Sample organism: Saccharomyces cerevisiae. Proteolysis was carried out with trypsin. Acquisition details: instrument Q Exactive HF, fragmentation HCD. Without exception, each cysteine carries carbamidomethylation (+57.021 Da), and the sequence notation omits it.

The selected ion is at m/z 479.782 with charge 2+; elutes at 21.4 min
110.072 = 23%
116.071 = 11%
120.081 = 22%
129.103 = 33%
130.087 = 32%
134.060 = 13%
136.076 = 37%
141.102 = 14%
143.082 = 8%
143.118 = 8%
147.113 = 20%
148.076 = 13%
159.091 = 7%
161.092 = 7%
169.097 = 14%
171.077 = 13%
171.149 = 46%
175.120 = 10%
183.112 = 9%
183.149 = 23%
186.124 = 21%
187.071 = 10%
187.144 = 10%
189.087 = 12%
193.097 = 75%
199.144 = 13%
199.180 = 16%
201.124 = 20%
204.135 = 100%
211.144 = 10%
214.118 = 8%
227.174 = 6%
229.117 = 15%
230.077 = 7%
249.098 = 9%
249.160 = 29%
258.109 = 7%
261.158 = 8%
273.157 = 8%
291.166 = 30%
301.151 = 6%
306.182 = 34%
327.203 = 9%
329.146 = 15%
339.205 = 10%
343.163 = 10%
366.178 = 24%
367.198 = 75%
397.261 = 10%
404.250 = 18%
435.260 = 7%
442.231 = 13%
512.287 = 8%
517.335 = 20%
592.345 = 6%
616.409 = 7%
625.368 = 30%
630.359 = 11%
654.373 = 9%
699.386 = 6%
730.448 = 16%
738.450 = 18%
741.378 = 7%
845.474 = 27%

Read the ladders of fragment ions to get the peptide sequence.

The precursor, m/z 479.782 with charge state 2+, has neutral mass 957.549 Da.

The y series goes from the C-terminus, and its starting value is water plus a proton (19.018):
y1 147.113: +128.095 = K
y2 204.135: +57.022 = G
y3 291.166: +87.031 = S
y4 404.250: +113.084 = L/I
y5 517.335: +113.085 = L/I
y6 616.409: +99.074 = V
y7 730.448: +114.039 = N
y8 845.474: +115.026 = D
Subtracting the last y ion from MH+: 113.08 = L/I

From the N-terminus, the b series, with one proton (1.007) as its origin:
b2 229.117: +228.110 = a gap (could be D + L/I, or E + V, or M + P, in either order)
b3 343.163: +114.046 = N
b4 442.231: +99.068 = V

Peptide: IDNVIISGK | calculated mass: 957.549 Da. Telling L from I takes more than these masses.

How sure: 0.99
Peaks accounted for: 129.103 (y1-18), 130.087 (y1-17), 147.113 (y1), 186.124 (y2-18), 201.124 (a2), 204.135 (y2), 229.117 (b2), 273.157 (y3-18), 291.166 (y3), 327.203 (internal NVI), 329.146 (internal DNV), 343.163 (b3), 404.250 (y4), 442.231 (b4), 517.335 (y5), 616.409 (y6), 730.448 (y7), 845.474 (y8)